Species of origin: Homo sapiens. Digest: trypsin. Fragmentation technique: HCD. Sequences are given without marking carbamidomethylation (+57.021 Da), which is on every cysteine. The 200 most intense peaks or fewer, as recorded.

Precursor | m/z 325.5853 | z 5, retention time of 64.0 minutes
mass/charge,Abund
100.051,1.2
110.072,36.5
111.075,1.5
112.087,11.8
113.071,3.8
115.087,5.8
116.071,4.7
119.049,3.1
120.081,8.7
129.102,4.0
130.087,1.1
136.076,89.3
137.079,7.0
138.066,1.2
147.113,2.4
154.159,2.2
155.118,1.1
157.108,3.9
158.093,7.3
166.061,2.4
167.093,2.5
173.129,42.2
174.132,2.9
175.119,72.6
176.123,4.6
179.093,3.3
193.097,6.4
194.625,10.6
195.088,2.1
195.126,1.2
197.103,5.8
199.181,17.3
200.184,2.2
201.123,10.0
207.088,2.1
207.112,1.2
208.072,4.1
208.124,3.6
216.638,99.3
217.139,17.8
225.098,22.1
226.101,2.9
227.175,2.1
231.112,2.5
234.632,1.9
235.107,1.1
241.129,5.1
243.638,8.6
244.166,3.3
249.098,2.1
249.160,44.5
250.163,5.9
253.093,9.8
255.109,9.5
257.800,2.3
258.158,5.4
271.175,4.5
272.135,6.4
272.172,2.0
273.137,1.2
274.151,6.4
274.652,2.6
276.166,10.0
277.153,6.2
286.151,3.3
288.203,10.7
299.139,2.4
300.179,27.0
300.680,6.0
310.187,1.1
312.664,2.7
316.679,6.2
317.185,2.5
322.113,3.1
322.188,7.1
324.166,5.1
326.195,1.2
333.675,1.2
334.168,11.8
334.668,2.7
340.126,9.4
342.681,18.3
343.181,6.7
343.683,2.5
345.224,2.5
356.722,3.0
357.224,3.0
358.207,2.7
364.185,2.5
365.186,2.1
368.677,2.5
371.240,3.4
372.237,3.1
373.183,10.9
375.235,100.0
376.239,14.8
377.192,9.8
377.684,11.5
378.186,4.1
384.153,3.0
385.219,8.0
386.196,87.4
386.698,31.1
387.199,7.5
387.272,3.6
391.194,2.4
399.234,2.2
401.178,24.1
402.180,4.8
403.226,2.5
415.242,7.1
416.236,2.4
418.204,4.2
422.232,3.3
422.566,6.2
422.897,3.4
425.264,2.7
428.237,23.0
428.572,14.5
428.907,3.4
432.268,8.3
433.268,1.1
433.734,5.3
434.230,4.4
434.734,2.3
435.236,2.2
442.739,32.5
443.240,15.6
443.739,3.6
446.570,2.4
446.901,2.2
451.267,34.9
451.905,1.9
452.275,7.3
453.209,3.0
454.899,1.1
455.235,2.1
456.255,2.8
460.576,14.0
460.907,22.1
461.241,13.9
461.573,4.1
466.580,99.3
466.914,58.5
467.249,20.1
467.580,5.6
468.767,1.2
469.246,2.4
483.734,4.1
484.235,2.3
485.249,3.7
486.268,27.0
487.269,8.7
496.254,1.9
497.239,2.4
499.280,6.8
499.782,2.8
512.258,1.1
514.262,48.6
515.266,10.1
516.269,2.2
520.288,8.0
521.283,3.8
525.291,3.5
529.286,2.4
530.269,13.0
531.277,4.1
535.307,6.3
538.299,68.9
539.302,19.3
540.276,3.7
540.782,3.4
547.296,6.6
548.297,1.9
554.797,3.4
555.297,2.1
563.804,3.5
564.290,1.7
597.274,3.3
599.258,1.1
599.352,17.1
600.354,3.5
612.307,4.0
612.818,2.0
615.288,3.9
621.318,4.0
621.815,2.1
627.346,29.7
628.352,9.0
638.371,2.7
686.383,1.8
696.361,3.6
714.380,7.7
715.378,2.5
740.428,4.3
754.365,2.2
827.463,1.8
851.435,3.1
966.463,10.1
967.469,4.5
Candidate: LIDREIISHDTRR
Assignment confidence: 99%
PTMs: none
Backbone bonds with an ion: 10 of 12
Protein match: NADH-cytochrome b5 reductase 3 (CYB5R3, P00387)
Measured neutral mass: 1622.890 Da
Stretches of unproven order: T11-R12
What each peak is: 110.072 (imm H) | 111.075 (imm H isotope) | 112.087 (imm R-NH3) | 157.108 (y1-H2O) | 158.093 (y1-NH3) | 173.129 (IS-CO internal) | 174.132 (IS-CO internal isotope) | 175.119 (y1) | 176.123 (y1 isotope) | 197.103 (SH-CO internal) | 199.181 (a2) | 200.184 (a2 isotope) | 201.123 (IS internal) | 207.088 (SH-H2O internal) | 208.124 (y3-NH3²⁺) | 216.638 (y3²⁺) | 217.139 (y3²⁺ isotope) | 225.098 (SH internal) | 226.101 (SH internal isotope) | 227.175 (b2) | 253.093 (HD internal) | 257.800 (y6³⁺) | 258.158 (TR internal) | 272.135 (DR internal) | 273.137 (DR internal isotope) | 274.151 (y4²⁺) | 274.652 (y4²⁺ isotope) | 286.151 (RE internal) | 322.113 (SHD-H2O internal) | 333.675 (y5-H2O²⁺) | 334.168 (y5-NH3²⁺) | 334.668 (y5-NH3²⁺ isotope) | 340.126 (SHD internal) | 342.681 (y5²⁺) | 343.181 (y5²⁺ isotope) | 343.683 (y5²⁺ 2nd isotope) | 373.183 (DTR internal) | 377.192 (y6-H2O²⁺) | 377.684 (y6-NH3²⁺) | 378.186 (y6-NH3²⁺ isotope) | 385.219 (IDR internal) | 386.196 (y6²⁺) | 386.698 (y6²⁺ isotope) | 387.199 (y6²⁺ 2nd isotope) | 399.234 (REI internal) | 401.178 (DRE internal) | 402.180 (DRE internal isotope) | 415.242 (y3-NH3) | 428.237 (y10³⁺) | 428.572 (y10³⁺ isotope) | 428.907 (y10³⁺ 2nd isotope) | 432.268 (y3) | 433.268 (y3 isotope) | 433.734 (y7-H2O²⁺) | 434.230 (y7-NH3²⁺) | 434.734 (y7-NH3²⁺ isotope) | 435.236 (y7-NH3²⁺ 2nd isotope) | 442.739 (y7²⁺) | 443.240 (y7²⁺ isotope) | 443.739 (y7²⁺ 2nd isotope) | 451.267 (IISH internal) | 452.275 (IISH internal isotope) | 453.209 (ISHD internal) | 466.580 (y11³⁺) | 466.914 (y11³⁺ isotope) | 467.249 (y11³⁺ 2nd isotope) | 467.580 (y11³⁺ 3rd isotope) | 499.280 (y8²⁺) | 499.782 (y8²⁺ isotope) | 514.262 (IDRE internal) | 515.266 (IDRE internal isotope) | 516.269 (IDRE internal 2nd isotope) | 529.286 (y4-H2O) | 530.269 (y4-NH3) | 531.277 (y4-NH3 isotope) | 547.296 (y4) | 548.297 (y4 isotope) | 554.797 (y9-H2O²⁺) | 555.297 (y9-H2O²⁺ isotope) | 563.804 (y9²⁺) | 599.352 (a5) | 600.354 (a5 isotope) | 627.346 (b5) | 628.352 (b5 isotope) | 740.428 (b6) | 754.365 (y6-NH3)